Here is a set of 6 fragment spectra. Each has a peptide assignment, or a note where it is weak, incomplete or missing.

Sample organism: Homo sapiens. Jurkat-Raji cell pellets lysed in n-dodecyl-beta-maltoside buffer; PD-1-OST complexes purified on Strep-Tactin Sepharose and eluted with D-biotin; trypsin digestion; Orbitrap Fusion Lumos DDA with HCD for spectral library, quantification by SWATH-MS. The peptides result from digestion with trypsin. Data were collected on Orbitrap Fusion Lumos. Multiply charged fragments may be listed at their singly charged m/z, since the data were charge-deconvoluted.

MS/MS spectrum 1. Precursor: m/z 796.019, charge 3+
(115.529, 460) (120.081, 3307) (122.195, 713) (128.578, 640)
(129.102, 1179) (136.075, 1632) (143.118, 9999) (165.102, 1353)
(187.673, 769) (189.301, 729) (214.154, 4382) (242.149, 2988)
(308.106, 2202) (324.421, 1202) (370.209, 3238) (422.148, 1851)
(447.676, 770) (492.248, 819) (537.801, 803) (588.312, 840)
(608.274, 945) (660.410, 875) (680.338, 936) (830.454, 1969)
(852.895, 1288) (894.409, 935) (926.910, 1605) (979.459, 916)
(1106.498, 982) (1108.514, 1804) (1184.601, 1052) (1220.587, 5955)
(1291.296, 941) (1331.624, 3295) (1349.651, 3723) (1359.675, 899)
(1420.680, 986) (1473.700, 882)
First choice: FC(cam)NIM(ox)GSSN(deam)GVDQEHFSNVVK 60%; or FC(cam)NIM(ox)GSSNGVDQ(deam)EHFSNVVK 25%; or something unlisted 15%
Source protein: Tropomodulin-3 (TMOD3, Q9NYL9)
Taxon: Homo sapiens
Fragment assignments (first sequence):
(115.529, 460)(n/a) (120.081, 3307)(F immonium) (122.195, 713)(n/a) (128.578, 640)(n/a)
(129.102, 1179)(y(1)-H2O) (136.075, 1632)(n/a) (143.118, 9999)(n/a) (165.102, 1353)(n/a)
(187.673, 769)(n/a) (189.301, 729)(n/a) (214.154, 4382)(n/a) (242.149, 2988)(n/a)
(308.106, 2202)(b(2)) (324.421, 1202)(n/a) (370.209, 3238)(n/a) (422.148, 1851)(b(3))
(447.676, 770)(n/a) (492.248, 819)(n/a) (537.801, 803)(n/a) (588.312, 840)(n/a)
(608.274, 945)(n/a) (660.410, 875)(n/a) (680.338, 936)(n/a) (830.454, 1969)(y(7))
(852.895, 1288)(y(16)++) (894.409, 935)(n/a) (926.910, 1605)(n/a) (979.459, 916)(n/a)
(1106.498, 982)(n/a) (1108.514, 1804)(n/a) (1184.601, 1052)(n/a) (1220.587, 5955)(n/a)
(1291.296, 941)(n/a) (1331.624, 3295)(n/a) (1349.651, 3723)(n/a) (1359.675, 899)(n/a)
(1420.680, 986)(n/a) (1473.700, 882)(y(13))

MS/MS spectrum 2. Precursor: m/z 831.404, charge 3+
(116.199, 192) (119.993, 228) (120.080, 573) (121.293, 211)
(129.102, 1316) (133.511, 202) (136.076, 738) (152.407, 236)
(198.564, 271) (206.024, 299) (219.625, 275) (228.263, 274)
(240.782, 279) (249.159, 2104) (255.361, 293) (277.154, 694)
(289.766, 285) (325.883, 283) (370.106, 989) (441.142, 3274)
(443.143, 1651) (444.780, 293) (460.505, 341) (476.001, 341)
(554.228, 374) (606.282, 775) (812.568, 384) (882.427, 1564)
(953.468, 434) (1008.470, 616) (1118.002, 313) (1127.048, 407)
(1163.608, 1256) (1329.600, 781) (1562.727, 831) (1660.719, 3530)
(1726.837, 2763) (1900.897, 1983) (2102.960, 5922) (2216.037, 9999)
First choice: YILSDSSPAPEFPLAYLTSENR with a sodium ion in place of a proton (+21.982 Da) (unlocalised) 40%; or something unlisted 60%
Fragment assignments:
(116.199, 192)(n/a) (119.993, 228)(n/a) (120.080, 573)(F immonium) (121.293, 211)(n/a)
(129.102, 1316)(n/a) (133.511, 202)(n/a) (136.076, 738)(Y immonium) (152.407, 236)(n/a)
(198.564, 271)(n/a) (206.024, 299)(n/a) (219.625, 275)(n/a) (228.263, 274)(n/a)
(240.782, 279)(n/a) (249.159, 2104)(a(2)) (255.361, 293)(n/a) (277.154, 694)(b(2))
(289.766, 285)(n/a) (325.883, 283)(n/a) (370.106, 989)(n/a) (441.142, 3274)(n/a)
(443.143, 1651)(n/a) (444.780, 293)(n/a) (460.505, 341)(n/a) (476.001, 341)(n/a)
(554.228, 374)(n/a) (606.282, 775)(y(5)) (812.568, 384)(n/a) (882.427, 1564)(y(7))
(953.468, 434)(y(8)) (1008.470, 616)(y(18)++) (1118.002, 313)(n/a) (1127.048, 407)(n/a)
(1163.608, 1256)(y(10)) (1329.600, 781)(b(12)) (1562.727, 831)(n/a) (1660.719, 3530)(n/a)
(1726.837, 2763)(y(15)) (1900.897, 1983)(y(17)) (2102.960, 5922)(y(19)) (2216.037, 9999)(y(20))

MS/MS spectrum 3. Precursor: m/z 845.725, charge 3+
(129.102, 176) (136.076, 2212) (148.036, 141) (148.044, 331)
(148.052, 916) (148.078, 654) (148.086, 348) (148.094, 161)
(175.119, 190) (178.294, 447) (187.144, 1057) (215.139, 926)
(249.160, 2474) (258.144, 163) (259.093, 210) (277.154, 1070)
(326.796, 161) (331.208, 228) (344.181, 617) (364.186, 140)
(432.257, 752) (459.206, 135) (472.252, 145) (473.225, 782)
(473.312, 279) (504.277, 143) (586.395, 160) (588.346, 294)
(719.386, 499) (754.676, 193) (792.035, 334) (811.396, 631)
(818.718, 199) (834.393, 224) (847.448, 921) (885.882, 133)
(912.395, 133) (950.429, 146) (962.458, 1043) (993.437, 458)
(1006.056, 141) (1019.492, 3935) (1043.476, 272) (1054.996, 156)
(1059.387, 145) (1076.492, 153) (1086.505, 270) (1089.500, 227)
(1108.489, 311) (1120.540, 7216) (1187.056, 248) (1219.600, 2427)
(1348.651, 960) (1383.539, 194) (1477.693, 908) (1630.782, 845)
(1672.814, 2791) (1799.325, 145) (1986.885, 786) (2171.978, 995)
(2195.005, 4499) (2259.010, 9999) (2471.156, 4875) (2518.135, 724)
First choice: unidentified

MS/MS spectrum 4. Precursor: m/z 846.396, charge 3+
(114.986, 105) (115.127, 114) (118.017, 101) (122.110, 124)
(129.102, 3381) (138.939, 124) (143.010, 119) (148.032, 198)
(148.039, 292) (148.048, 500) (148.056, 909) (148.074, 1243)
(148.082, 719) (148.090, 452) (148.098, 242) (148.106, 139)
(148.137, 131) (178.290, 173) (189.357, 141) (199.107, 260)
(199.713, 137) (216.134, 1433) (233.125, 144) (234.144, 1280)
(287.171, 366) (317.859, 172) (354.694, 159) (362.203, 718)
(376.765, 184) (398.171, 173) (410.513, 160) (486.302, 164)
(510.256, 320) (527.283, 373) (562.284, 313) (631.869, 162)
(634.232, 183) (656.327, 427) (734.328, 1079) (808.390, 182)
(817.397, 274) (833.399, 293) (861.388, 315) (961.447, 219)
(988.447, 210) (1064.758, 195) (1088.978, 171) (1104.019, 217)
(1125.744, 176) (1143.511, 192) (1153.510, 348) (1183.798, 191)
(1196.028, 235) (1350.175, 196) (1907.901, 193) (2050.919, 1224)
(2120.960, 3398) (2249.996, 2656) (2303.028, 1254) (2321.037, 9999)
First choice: no peptide assigned

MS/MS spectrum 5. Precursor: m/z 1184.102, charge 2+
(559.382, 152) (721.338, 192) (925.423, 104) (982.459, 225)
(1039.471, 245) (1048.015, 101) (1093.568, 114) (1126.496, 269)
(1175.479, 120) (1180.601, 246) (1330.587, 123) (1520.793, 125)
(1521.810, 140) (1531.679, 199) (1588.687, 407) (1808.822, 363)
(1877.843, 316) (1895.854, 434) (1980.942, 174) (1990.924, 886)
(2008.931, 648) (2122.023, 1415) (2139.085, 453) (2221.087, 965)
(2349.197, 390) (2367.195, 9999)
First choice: LDNASAFQGAVISPHYDSLLVK with a sodium ion in place of a proton (+21.982 Da) (unlocalised) 40%; or something unlisted 60%
Fragment assignments:
(559.382, 152)(y(5)) (721.338, 192)(n/a) (925.423, 104)(n/a) (982.459, 225)(n/a)
(1039.471, 245)(n/a) (1048.015, 101)(n/a) (1093.568, 114)(y(9)) (1126.496, 269)(n/a)
(1175.479, 120)(n/a) (1180.601, 246)(y(10)) (1330.587, 123)(n/a) (1520.793, 125)(n/a)
(1521.810, 140)(n/a) (1531.679, 199)(n/a) (1588.687, 407)(n/a) (1808.822, 363)(b(17))
(1877.843, 316)(b(18)-H2O) (1895.854, 434)(b(18)) (1980.942, 174)(a(19)) (1990.924, 886)(b(19)-H2O)
(2008.931, 648)(b(19)) (2122.023, 1415)(b(20)) (2139.085, 453)(y(20)) (2221.087, 965)(b(21))
(2349.197, 390)(n/a) (2367.195, 9999)(precursor)

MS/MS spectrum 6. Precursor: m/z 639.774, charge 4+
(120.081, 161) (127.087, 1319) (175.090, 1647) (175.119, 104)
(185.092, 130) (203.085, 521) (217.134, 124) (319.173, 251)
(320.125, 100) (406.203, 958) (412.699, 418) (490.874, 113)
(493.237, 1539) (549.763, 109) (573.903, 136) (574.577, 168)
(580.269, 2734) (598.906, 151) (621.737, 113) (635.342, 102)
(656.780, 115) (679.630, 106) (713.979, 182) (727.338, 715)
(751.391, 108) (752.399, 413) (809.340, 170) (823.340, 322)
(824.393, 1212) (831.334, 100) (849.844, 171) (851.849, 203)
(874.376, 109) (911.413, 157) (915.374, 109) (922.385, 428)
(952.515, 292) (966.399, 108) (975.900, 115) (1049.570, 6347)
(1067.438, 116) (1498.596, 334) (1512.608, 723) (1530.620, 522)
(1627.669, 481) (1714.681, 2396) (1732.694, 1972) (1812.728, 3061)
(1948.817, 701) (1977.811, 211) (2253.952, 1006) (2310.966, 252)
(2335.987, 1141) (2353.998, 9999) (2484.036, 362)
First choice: AMTDTFTLQAHDQFSPFSSSSGR + a calcium ion in place of two protons (+37.947 Da) (site open) 40%; or something unlisted 60%
Fragment assignments:
(120.081, 161)(F immonium) (127.087, 1319)(n/a) (175.090, 1647)(a(2)) (175.119, 104)(y(1))
(185.092, 130)(internal-SP) (203.085, 521)(b(2)) (217.134, 124)(n/a) (319.173, 251)(y(3))
(320.125, 100)(n/a) (406.203, 958)(y(4)) (412.699, 418)(y(8)++) (490.874, 113)(n/a)
(493.237, 1539)(y(5)) (549.763, 109)(n/a) (573.903, 136)(n/a) (574.577, 168)(n/a)
(580.269, 2734)(y(6)) (598.906, 151)(n/a) (621.737, 113)(n/a) (635.342, 102)(n/a)
(656.780, 115)(n/a) (679.630, 106)(n/a) (713.979, 182)(n/a) (727.338, 715)(y(7))
(751.391, 108)(n/a) (752.399, 413)(n/a) (809.340, 170)(n/a) (823.340, 322)(b(14)++)
(824.393, 1212)(y(8)) (831.334, 100)(n/a) (849.844, 171)(n/a) (851.849, 203)(n/a)
(874.376, 109)(n/a) (911.413, 157)(n/a) (915.374, 109)(b(16)++) (922.385, 428)(n/a)
(952.515, 292)(n/a) (966.399, 108)(n/a) (975.900, 115)(n/a) (1049.570, 6347)(n/a)
(1067.438, 116)(b(19)-NH3++) (1498.596, 334)(b(13)) (1512.608, 723)(n/a) (1530.620, 522)(n/a)
(1627.669, 481)(n/a) (1714.681, 2396)(b(15)-H2O) (1732.694, 1972)(b(15)) (1812.728, 3061)(b(16)-NH3)
(1948.817, 701)(n/a) (1977.811, 211)(n/a) (2253.952, 1006)(n/a) (2310.966, 252)(n/a)
(2335.987, 1141)(y(21)-H2O) (2353.998, 9999)(y(21)) (2484.036, 362)(n/a)